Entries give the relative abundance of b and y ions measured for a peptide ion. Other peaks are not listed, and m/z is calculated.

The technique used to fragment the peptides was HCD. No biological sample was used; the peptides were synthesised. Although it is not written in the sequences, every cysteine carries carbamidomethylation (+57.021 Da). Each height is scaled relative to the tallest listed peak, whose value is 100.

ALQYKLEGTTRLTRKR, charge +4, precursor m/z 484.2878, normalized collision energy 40
<pre>
665.90: 100% y11 2+
175.12: 88% y1
609.36: 71% y10 2+
544.84: 54% y9 2+
444.27: 37% y11 3+
486.97: 36% y12 3+
729.95: 32% y12 2+
185.13: 31% b2
363.56: 23% y9 3+
541.32: 22% y13 3+
587.34: 16% b15 3+
406.57: 16% y10 3+
313.19: 14% b3
303.21: 12% y2
604.35: 11% b5
811.48: 7% y13 2+
673.45: 4% y5
465.80: 3% y7 2+
415.28: 3% y6 2+
337.23: 2% y5 2+
584.01: 2% y14 3+
560.36: 2% y4
544.65: 2% b14 3+
344.55: 1% y8 3+
</pre>

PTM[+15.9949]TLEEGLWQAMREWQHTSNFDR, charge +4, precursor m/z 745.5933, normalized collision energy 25
<pre>
927.76: 100% y22 3+
721.34: 77% y17 3+
807.37: 76% y19 3+
739.34: 74% y6
199.11: 70% b2
175.12: 57% y1
638.29: 57% y5
878.74: 51% y21 3+
438.70: 49% y7 2+
747.68: 48% b18 3+
876.40: 46% y7
845.06: 43% y20 3+
781.36: 39% b19 3+
664.64: 39% y15 3+
764.35: 38% y18 3+
346.14: 36% b3
903.41: 35% y14 2+
961.44: 35% y23 3+
839.38: 35% y13 2+
988.46: 30% b16 2+
988.47: 30% b9
996.45: 27% y15 2+
738.34: 25% y11 2+
595.77: 25% y9 2+
935.75: 25% b23 3+
895.42: 24% b15 2+
689.32: 24% b6
560.27: 22% b5
1052.99: 17% y16 2+
447.19: 16% b4
702.33: 13% y16 3+
803.86: 13% y12 2+
1052.48: 12% b17 2+
897.41: 11% b22 3+
602.61: 10% y14 3+
</pre>

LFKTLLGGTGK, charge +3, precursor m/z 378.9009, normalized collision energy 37
<pre>
419.22: 100% y5
204.13: 79% y2
305.18: 37% y3
147.11: 29% y1
362.20: 26% y4
532.31: 25% y6
490.30: 14% b4
746.44: 13% y8
645.39: 9% y7
261.16: 9% b2
603.39: 5% b5
389.25: 5% b3
153.09: 1% y3 2+
437.77: 1% y9 2+
874.54: 1% y9
181.61: 1% y4 2+
195.13: 1% b3 2+
266.66: 1% y6 2+
302.20: 1% b5 2+
511.31: 1% y10 2+
245.65: 1% b4 2+
</pre>

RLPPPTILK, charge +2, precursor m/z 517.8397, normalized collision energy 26
<pre>
775.48: 100% b7
888.57: 70% b8
147.11: 61% y1
260.20: 56% y2
662.40: 50% b6
765.49: 19% y7
270.19: 12% b2
878.57: 10% y8
388.24: 8% b7 2+
373.28: 7% y3
331.70: 7% b6 2+
444.79: 5% b8 2+
383.25: 5% y7 2+
668.43: 5% y6
571.38: 3% y5
367.25: 3% b3
232.65: 3% b4 2+
464.30: 2% b4
281.18: 2% b5 2+
</pre>

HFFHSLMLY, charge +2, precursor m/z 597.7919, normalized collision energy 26
<pre>
450.71: 100% b7 2+
507.25: 51% b8 2+
385.19: 50% b6 2+
900.42: 40% b7
295.17: 24% y2
769.38: 16% b6
182.08: 14% y1
1013.50: 9% b8
328.65: 7% b5 2+
285.13: 5% b2
426.21: 5% y3
656.29: 4% b5
569.26: 4% b4
1057.52: 3% y8
910.45: 2% y7
763.38: 2% y6
432.20: 1% b3
</pre>

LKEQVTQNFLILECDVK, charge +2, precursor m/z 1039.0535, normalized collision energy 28
<pre>
763.37: 100% y6
1479.75: 72% y12
650.28: 55% y5
521.24: 50% y4
1250.64: 49% y10
1314.74: 48% b11
598.36: 46% b5
876.45: 45% y7
246.18: 44% y2
989.53: 43% y8
827.46: 32% b7
1136.60: 29% y9
1378.70: 29% y11
982.51: 27% y16 2+
371.23: 26% b3
242.19: 26% b2
1201.66: 25% b10
699.40: 18% b6
1578.82: 17% y13
1427.83: 17% b12
499.29: 15% b4
1088.57: 15% b9
916.47: 14% b15 2+
941.51: 13% b8
361.21: 12% y3
147.11: 12% y1
918.46: 12% y15 2+
1556.87: 11% b13
1706.88: 8% y14
1835.92: 4% y15
853.94: 2% y14 2+
</pre>